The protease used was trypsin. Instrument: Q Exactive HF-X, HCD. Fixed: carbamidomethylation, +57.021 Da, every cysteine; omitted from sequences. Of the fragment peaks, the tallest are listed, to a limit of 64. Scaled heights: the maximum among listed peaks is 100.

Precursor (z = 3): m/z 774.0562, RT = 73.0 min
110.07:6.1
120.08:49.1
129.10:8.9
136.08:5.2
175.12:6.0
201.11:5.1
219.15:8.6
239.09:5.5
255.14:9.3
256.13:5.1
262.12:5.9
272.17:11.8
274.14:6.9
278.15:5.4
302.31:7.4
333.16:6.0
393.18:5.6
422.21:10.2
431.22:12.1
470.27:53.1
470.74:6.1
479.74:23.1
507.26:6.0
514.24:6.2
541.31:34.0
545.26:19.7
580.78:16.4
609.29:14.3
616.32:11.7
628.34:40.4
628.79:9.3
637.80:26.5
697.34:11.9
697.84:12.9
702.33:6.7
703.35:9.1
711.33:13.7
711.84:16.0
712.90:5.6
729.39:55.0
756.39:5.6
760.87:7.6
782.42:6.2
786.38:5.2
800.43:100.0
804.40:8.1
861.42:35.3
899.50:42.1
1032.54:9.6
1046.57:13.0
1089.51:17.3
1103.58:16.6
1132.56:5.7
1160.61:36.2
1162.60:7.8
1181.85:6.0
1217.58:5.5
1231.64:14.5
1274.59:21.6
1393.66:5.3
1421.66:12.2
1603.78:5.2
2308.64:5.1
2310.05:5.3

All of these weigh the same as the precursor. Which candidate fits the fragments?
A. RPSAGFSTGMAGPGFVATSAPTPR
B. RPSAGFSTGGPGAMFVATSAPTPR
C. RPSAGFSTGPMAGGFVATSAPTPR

The answer is C, RPSAGFSTGPMAGGFVATSAPTPR. b and y ion matches: 22 for A, 19 for B and 28 for C.

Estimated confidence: firm, 99%
Assignments: immonium F = 120.08 | y1 = 175.12 | y2-NH3 = 255.14 | internal-PSA = 256.13 | internal-GGF = 262.12 | y2 = 272.17 | internal-AGGF = 333.16 | internal-GFST = 393.18 | b9-H2O²⁺ = 422.21 | b9²⁺ = 431.22 | y4 = 470.27 | b10-H2O²⁺ = 470.74 | b10²⁺ = 479.74 | y5 = 541.31 | b11²⁺ = 545.26 | b12²⁺ = 580.78 | b13²⁺ = 609.29 | b6 = 616.32 | y6 = 628.34 | b14-H2O²⁺ = 628.79 | b14²⁺ = 637.80 | b15-H2O²⁺ = 702.33 | b7 = 703.35 | b15²⁺ = 711.33 | b15²⁺ iso1 = 711.84 | y7 = 729.39 | b16²⁺ = 760.87 | y8-H2O = 782.42 | b8-H2O = 786.38 | y8 = 800.43 | b8 = 804.40 | b9 = 861.42 | y9 = 899.50 | y10 = 1046.57 | b11 = 1089.51 | y11 = 1103.58 | y12 = 1160.61 | b13 = 1217.58 | y13 = 1231.64 | b14 = 1274.59 | a15 = 1393.66 | b15 = 1421.66